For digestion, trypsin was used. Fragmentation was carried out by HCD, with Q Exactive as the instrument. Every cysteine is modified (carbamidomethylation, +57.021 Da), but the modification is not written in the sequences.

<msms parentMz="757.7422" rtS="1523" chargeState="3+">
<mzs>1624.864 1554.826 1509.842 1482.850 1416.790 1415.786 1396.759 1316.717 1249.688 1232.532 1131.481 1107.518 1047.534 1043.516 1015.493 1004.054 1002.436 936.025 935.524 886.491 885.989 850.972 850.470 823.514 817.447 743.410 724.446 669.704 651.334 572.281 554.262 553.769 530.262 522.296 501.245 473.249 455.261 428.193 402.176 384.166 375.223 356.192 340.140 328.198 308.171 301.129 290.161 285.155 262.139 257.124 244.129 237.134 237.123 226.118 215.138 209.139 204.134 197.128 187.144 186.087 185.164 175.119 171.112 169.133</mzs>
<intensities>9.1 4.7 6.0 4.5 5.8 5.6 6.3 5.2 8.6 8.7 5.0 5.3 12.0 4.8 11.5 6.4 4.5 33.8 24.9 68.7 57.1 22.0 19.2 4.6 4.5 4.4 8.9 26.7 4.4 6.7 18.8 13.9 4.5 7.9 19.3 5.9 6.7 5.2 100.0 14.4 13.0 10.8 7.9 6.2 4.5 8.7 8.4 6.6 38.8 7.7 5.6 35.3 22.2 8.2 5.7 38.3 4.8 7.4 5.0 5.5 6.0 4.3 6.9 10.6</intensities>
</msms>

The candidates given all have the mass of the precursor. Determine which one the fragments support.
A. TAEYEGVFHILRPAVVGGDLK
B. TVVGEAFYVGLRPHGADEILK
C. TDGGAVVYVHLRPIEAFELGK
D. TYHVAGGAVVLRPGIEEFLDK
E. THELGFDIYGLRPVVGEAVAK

Choose D, TYHVAGGAVVLRPGIEEFLDK. Series b and y, matched ions: 1 for A, 1 for B, 3 for C, 14 for D and 0 for E.

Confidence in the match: very high, 99%
Assigned peaks: 262.139 is y2 | 375.223 is y3 | 522.296 is y4 | 651.334 is y5 | 1047.534 is y9 | 1316.717 is y11 | 1415.786 is y12 | 850.470 is y16^2 | 885.989 is y17^2 | 935.524 is y18^2 | 1004.054 is y19^2 | 669.704 is y19^3 | 402.176 is b3 | 501.245 is b4 | 572.281 is b5 | 244.129 is y2-H2O | 384.166 is b3-H2O | 237.123 is a2 | 473.249 is a4 | 171.112 is internal VA | 186.087 is internal AGG | 209.139 is internal HV-CO | 237.134 is internal HV | 257.124 is internal AGGA | 285.155 is internal VAGG | 301.129 is internal YH | 308.171 is internal HVA | 850.972 is y16^2+i | 886.491 is y17^2+i | 936.025 is y18^2+i | 1416.790 is y12+i